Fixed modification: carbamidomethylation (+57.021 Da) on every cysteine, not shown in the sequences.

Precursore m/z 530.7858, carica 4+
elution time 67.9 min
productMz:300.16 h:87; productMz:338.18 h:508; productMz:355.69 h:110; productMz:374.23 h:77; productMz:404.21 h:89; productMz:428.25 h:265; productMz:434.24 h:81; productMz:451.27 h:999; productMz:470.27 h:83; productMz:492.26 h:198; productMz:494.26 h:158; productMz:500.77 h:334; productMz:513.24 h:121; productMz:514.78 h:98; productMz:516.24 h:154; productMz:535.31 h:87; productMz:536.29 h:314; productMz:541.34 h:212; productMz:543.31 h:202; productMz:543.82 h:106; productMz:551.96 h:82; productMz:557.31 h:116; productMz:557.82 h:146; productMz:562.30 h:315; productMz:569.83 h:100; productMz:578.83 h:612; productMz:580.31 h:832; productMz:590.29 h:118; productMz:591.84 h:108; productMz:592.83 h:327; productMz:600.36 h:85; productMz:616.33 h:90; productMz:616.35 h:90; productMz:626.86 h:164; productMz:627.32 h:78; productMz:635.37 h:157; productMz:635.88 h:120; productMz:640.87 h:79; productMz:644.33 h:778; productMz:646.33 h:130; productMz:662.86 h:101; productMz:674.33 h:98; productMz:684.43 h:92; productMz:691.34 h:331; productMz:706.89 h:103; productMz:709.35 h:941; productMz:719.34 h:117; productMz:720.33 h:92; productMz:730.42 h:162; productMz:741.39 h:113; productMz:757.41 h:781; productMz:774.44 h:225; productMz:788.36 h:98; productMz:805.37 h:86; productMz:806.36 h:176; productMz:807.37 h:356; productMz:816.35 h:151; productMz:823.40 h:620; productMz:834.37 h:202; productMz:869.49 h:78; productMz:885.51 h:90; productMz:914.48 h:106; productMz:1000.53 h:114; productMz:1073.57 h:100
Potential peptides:
1. KASEDILKDIALNEELYR: 0.99
PTMs: none
Chemical formula: C93H154N24O32
Calculated monoisotopic mass: 2119.1161 Da
Error: -0.9 ppm
Explained intensity: 59%
Cleavages seen: 11 of 17
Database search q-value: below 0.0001
Observed mass: 2119.114 Da
Residues whose order the peaks leave open: K1-I6, Y17-R18
Identified fragments:
y2: 338.18
y3: 451.27
y4: 580.31
y5: 709.35
y6: 823.40
b6: 644.33
b7: 757.41
b8: 885.51
b9: 1000.53
b9^2: 500.77
b10^2: 557.31
b11^2: 592.83
y3-NH3: 434.24
y4-H2O: 562.30
y5-H2O: 691.34
y6-NH3: 806.36
b5-H2O: 513.24
b9-NH3^2: 492.26
b12-NH3^2: 640.87
a6: 616.33
internal DIA: 300.16
internal KDIA: 428.25
b10^2 13C: 557.82

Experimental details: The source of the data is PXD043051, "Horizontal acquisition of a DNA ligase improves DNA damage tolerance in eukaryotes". The sample was prepared from Adineta vaga. Conditions of this sample: material: whole animal soluble protein extract. Proteins were digested with trypsin. Spectra were acquired on timsTOF Pro.